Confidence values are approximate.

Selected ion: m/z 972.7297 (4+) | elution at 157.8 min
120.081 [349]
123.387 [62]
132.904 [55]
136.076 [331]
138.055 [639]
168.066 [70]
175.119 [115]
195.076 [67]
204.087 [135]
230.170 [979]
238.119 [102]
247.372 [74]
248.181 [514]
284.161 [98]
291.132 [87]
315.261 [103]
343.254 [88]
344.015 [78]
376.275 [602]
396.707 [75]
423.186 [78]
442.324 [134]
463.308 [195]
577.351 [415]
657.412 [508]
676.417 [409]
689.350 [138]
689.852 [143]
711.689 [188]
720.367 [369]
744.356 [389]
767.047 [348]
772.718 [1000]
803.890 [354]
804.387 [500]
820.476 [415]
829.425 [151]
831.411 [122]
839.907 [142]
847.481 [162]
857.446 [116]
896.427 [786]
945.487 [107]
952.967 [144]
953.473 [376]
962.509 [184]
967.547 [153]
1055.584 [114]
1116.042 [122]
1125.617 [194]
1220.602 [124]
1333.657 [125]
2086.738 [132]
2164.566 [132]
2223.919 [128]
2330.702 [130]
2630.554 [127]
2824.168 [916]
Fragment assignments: 376.28: y1+ | 463.31: y2+ | 577.35: y3+ | 676.42: y4+ | 847.48: y6+ | 962.51: y7+ | 1220.60: y9+ | 343.25: b1+ | 442.32: b2+ | 657.41: b4+ | 820.48: b5+ | 967.55: b6+ | 1125.62: b8+ | 689.35: b10++ | 803.89: b12++ | 896.43: b14++ | 952.97: b15++ | 945.49: y7-NH3+ | 315.26: a1+ | 120.08: imm(F) | 136.08: imm(Y) | 230.17: cleaved tag | 689.85: b10++ M+1 | 804.39: b12++ M+1
Assignment: (+229.16)-IVTNYFSAHDNDANLQM(+15.99)DIFLEEDGNVNSK(+229.16) (99%)
Mods: a TMT 6/10/11-plex tag on the N-terminus, oxidation on M17 and a TMT 6/10/11-plex tag on K30
Molecular formula: C163[13C]8H261N41[15N]2O58S
Matched intensity: 50%
Cleavages seen: 17 of 29
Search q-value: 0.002
Protein match: Coagulation factor XIII A chain (F13A1, P00488)
Location: 335-364
Residues whose order the peaks leave open: T3-N4, S7-A8, H9-D10, N11-D12, A13-N14, Q16-L21, G25-N26

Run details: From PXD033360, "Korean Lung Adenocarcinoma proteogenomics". This sample is of Homo sapiens origin. Conditions of this sample: material: lung tissue; clinical group: never-smoker lung adenocarcinoma without EGFR or ALK alteration; extract: tryptic peptides, high-pH reversed-phase fraction, global proteome; fraction: 14. Digestion was done with trypsin. How were the spectra acquired? On Q Exactive, using HCD.